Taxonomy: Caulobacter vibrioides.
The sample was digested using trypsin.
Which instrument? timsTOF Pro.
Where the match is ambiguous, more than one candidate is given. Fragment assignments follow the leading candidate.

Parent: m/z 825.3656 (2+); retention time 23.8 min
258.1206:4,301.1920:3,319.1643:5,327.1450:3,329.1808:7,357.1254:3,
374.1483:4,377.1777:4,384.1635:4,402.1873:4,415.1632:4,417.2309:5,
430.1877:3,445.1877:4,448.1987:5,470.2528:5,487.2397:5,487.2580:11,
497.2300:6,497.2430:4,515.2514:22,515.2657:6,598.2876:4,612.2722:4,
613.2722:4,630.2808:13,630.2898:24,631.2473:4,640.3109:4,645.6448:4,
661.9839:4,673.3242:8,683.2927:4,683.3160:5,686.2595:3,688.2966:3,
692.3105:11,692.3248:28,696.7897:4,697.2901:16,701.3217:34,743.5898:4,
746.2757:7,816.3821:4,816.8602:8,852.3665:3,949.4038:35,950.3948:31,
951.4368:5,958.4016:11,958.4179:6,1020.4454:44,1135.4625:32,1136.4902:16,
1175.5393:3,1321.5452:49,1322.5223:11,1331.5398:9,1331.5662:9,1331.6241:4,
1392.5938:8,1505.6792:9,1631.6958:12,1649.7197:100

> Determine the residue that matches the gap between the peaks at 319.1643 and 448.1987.
The gap equals 129.0344 and corresponds to glutamate (E), which has a residue mass of 129.0426.

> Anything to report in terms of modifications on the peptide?
Yes, it bears carbamidomethylation on C9.

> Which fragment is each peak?
1649.7197 = parent; 1321.5452 = y(11); 1020.4454 = y(9); 949.4038 = y(8); 701.3217 = b(7); 1135.4625 = y(10); 692.3248 = y(6); 630.2898 = b(6); 958.4016 = b(9); 1331.5662 = b(12); 1505.6792 = y(13); 1392.5938 = y(12); 816.8602 = parent-NH3²⁺; 673.3242 = a(7); 746.2757 = internal PC(cam)PFED; 329.1808 = b(4); 515.2657 = b(5); 683.3160 = b(7)-H2O; 319.1643 = y(3); 448.1987 = y(4); 612.2722 = b(6)-H2O; 258.1206 = internal AW; 497.2430 = b(5)-H2O; 696.7897 = y(12)²⁺; 688.2966 = y(12)-NH3²⁺; 430.1877 = y(4)-H2O; 852.3665 = y(7)

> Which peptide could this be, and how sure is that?
- SGLAWDAPC(cam)PFEDGK - almost certain

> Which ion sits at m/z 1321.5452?
The ion y(11) gives the peak at m/z 1321.5452; it corresponds to the last 11 residues (WDAPCPFEDGK), charge 1+.

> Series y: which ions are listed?
y3, y4, y6, y7, y8, y9, y10, y11, y12 and y13.

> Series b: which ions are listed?
b4, b5, b6, b7, b9 and b12.